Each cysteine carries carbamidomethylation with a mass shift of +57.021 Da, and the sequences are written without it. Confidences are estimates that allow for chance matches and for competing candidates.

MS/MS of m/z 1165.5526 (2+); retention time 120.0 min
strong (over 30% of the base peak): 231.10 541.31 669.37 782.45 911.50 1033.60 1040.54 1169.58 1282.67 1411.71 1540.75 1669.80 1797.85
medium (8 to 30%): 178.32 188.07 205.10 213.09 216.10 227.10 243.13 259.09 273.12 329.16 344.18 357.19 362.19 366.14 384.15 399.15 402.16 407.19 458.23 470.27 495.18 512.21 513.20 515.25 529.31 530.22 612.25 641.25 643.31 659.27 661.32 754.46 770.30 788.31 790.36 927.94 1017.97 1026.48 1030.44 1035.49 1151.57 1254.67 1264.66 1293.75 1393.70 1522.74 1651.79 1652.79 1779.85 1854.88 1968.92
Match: EARIAQLEEELEEEQGNTEL (prob. 99%)
Mods: none; Molecular formula: C96H156N26O41; Calculated mass: 2329.0921 Da; Precursor error: -0.6 ppm; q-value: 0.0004; From protein: Myosin-9 (MYH9, P35579); Location: 1728-1747; Species: Homo sapiens; Observed mass: 2329.091 Da
Ion assignments:
  213.09 internal-TE-H2O
  216.10 internal-NT
  231.10 internal-TE
  243.13 y2-H2O
  259.09 internal-EE
  273.12 internal-GNT
  344.18 y3-H2O
  357.19 b3
  362.19 y3
  402.16 internal-GNTE
  458.23 y4-H2O
  470.27 b4
  515.25 y5-H2O
  541.31 b5
  643.31 y6-H2O
  661.32 y6
  669.37 b6
  754.46 a7
  782.45 b7
  790.36 y7
  911.50 b8
  927.94 b16(2+)
  1026.48 b18-H2O(2+)
  1030.44 y9-H2O
  1035.49 b18(2+)
  1040.54 b9
  1151.57 b10-H2O
  1169.58 b10
  1254.67 a11
  1264.66 b11-H2O
  1282.67 b11
  1393.70 b12-H2O
  1411.71 b12
  1522.74 b13-H2O
  1540.75 b13
  1651.79 b14-H2O
  1652.79 b14-H2O M+1
  1669.80 b14
  1779.85 b15-H2O
  1797.85 b15
  1854.88 b16
  1968.92 b17

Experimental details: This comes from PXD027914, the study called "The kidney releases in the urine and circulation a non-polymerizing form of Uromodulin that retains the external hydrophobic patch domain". The sample under study is from Homo sapiens. Recorded for this sample: method: Orbitrap Fusion Lumos, chymotrypsin digest, EThcD. Proteins were proteolysed with chymotrypsin. Which fragmentation method? HCD.